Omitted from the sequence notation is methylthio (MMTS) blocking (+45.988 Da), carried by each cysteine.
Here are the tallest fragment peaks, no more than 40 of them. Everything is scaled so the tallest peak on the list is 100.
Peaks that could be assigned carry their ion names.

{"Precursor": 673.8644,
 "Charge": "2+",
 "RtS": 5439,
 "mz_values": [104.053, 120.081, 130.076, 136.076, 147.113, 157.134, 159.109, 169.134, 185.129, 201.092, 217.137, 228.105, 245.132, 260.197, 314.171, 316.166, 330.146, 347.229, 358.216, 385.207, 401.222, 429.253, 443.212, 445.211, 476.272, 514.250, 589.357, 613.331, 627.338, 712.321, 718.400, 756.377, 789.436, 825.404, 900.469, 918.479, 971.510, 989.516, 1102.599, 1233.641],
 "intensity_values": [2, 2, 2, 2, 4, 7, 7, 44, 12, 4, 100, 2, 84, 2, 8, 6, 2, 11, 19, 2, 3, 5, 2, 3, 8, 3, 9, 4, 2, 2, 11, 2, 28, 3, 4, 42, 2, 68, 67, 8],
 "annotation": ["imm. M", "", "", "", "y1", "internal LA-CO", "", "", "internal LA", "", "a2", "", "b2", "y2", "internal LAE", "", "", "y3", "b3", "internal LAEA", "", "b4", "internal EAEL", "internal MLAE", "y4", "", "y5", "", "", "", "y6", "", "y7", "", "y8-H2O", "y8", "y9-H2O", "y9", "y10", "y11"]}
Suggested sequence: LMLAEAELESIK
Confidence: 0.99
Formula: C59H103N13O20S
Theoretical neutral mass: 1345.7163 Da
Matched intensity: 85%
Observed mass: 1345.714 Da

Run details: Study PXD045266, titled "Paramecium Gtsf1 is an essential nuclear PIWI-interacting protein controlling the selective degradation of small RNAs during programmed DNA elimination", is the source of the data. The sample under study is from Paramecium triaurelia. Recorded for this sample: strain: 51; material: whole cells; time: about 1.5 h before onset of autogamy; extract: anti-FLAG immunoprecipitation. Peptides were generated by digestion with trypsin. Mass spectrometer: LTQ Orbitrap Elite.